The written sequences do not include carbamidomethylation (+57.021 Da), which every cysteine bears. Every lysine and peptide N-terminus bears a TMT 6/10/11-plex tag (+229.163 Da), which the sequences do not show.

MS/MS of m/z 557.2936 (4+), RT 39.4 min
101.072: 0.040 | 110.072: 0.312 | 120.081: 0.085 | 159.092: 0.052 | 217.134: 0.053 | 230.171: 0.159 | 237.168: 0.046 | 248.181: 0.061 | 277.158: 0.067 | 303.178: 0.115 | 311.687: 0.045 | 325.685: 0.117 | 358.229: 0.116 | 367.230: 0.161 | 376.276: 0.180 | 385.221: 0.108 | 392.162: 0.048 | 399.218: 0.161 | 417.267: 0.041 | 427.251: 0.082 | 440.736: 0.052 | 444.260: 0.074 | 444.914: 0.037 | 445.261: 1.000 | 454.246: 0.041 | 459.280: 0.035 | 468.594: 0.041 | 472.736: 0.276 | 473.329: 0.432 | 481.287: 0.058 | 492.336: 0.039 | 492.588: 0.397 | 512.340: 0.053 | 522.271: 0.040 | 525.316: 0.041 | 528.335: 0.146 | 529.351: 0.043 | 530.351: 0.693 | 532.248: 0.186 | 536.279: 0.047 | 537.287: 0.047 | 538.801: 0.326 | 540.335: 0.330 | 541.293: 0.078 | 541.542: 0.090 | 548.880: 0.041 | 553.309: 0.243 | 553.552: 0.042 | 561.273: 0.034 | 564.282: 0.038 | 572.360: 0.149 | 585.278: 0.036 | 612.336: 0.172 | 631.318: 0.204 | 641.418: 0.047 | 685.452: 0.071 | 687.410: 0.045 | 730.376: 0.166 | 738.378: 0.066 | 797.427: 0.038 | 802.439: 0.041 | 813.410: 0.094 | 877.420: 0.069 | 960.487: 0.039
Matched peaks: y1 +K at 376.28, y2 +P at 473.33, y2²⁺ at 237.17, b6²⁺ at 481.29, b7²⁺ +D at 538.80, b8²⁺ +F at 612.34, b9³⁺ +H at 454.25, b10²⁺ +D at 738.38, b10³⁺ at 492.59, b12²⁺ +M(+15.99)M at 877.42, b12³⁺ at 585.28, y4-CH4SO at 687.41, y5-CH4SO at 802.44, parent-CH4SO⁴⁺ at 541.29, imm(H) at 110.07, imm(F) at 120.08, tag ion at 230.17, parent-CH4SO⁴⁺ isotope at 541.54
Leading candidate: RVFITDDFHDM(+15.99)MPK
Certainty: weak
Not ruled out: RVFITDDFHDMM(+15.99)PK, weak
The peaks do not settle the modification site.
Protein match: Endoplasmin (Hsp90b1, Q66HD0) | Organism: Rattus norvegicus | Measured neutral mass: 2225.145 Da

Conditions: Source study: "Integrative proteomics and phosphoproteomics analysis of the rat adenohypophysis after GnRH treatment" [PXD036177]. Species sampled: Rattus norvegicus. Experimental condition: material: adenohypophysis; multiplexed conditions: negative control and GnRH (gonadorelin) treated. Digest: trypsin. Instrument: Q Exactive HF (fragmentation by HCD).